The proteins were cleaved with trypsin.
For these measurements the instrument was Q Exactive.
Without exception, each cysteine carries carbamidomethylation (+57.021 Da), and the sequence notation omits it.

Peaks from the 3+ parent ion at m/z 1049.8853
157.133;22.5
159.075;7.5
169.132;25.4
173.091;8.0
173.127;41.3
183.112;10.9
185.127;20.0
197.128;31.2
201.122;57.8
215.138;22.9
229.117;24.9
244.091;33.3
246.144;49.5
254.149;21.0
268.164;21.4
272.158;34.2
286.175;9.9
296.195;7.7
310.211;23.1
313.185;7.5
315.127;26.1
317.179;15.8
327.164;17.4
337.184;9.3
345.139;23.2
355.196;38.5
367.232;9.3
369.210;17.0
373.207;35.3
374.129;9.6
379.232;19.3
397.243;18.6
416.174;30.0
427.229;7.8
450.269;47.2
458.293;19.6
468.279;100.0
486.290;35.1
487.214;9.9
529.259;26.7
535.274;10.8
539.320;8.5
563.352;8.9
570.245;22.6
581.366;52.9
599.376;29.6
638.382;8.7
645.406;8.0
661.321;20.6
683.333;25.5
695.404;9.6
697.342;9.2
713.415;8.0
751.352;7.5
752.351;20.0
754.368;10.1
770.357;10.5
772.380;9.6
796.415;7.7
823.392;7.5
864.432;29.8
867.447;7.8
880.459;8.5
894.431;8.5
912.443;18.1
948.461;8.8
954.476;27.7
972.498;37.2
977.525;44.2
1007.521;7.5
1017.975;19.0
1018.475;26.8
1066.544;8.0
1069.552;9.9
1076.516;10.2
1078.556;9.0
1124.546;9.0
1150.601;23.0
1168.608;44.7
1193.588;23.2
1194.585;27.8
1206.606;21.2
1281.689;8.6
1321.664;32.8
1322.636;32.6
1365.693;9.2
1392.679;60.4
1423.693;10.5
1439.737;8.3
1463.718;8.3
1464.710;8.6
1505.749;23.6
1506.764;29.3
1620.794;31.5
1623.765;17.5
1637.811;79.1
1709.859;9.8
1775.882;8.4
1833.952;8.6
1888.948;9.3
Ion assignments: 246.144 y_2 +LN, 317.179 y_3 +A, 661.321 y_6 +TDQ, 1439.737 y_13, 1637.811 y_15 +PT, 201.122 b_2 +TV, 272.158 b_3 +A, 373.207 b_4 +T, 486.290 b_5 +L, 599.376 b_6 +L, 713.415 b_8 +GG, 972.498 b_11 +GSD, 1069.552 b_12 +P, 1168.608 b_13 +V, 1281.689 b_14 +I, 229.117 y_2-17, 427.229 y_4-18, 1007.521 y_9-17, 1365.693 y_12-17, 683.333 y_12-17^2+, 1620.794 y_15-17, 183.112 b_2-18, 254.149 b_3-18, 355.196 b_4-18, 468.279 b_5-18, 581.366 b_6-18, 638.382 b_7-18, 695.404 b_8-18, 954.476 b_11-18, 1150.601 b_13-18, 173.127 a_2, 458.293 a_5, 157.133 int(AL-28), 159.075 int(SA), 169.132 int(PV-28), 173.091 int(AT), 185.127 int(AL), 197.128 int(PV), 215.138 int(TL), 244.091 int(DQ), 268.164 int(ATL-18), 286.175 int(ATL), 310.211 int(PVI), 313.185 int(QAL), 315.127 int(DQA), 327.164 int(SAAP), 345.139 int(TDQ), 397.243 int(PVIS), 416.174 int(TDQA), 539.320 int(PVISAA)
Putative peptide: TVATLLGGGSDPVISAAPTGAWTHLITDQALN
P(correct): 90%
PTMs: none; Molecular formula: C139H223N37O46; Precursor error: +2.9 ppm; Bonds covered: 15 of 31; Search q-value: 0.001